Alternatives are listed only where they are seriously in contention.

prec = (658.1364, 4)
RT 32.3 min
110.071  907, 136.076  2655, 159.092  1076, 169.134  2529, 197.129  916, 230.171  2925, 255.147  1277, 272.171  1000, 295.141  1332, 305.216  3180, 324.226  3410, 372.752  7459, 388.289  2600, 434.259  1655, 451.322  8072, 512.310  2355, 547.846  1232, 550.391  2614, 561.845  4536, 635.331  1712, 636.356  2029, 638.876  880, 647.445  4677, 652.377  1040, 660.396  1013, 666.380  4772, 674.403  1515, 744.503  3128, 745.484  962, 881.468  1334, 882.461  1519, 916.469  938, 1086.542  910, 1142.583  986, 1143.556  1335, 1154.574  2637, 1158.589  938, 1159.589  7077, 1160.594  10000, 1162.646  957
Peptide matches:
  (tmtpro)-ESNYTK(tmtpro)PGGTLEPPVK(tmtpro) (90%)
Theoretical neutral mass: 2628.4945 Da
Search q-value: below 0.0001
Species: Mus musculus
Precursor neutral mass: 2628.516 Da
Order taken from the database: S2-N3, Y4-K6, P7-E12
Ion assignments: 136.076 (imm Y), 305.216 (cleaved tag), 324.226 (y3^2), 372.752 (y4^2), 434.259 (b1), 451.322 (y1), 550.391 (y2), 635.331 (b3), 647.445 (y3), 666.380 (b6^2), 744.503 (y4)

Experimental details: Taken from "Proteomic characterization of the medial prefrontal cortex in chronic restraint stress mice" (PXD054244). Biological source: Mus musculus. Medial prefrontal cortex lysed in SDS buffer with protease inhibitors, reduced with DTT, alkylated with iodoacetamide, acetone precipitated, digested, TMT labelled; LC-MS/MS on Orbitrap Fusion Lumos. Sample details: material: medial prefrontal cortex. The proteins underwent trypsin digestion. Instrument | Orbitrap Fusion Lumos.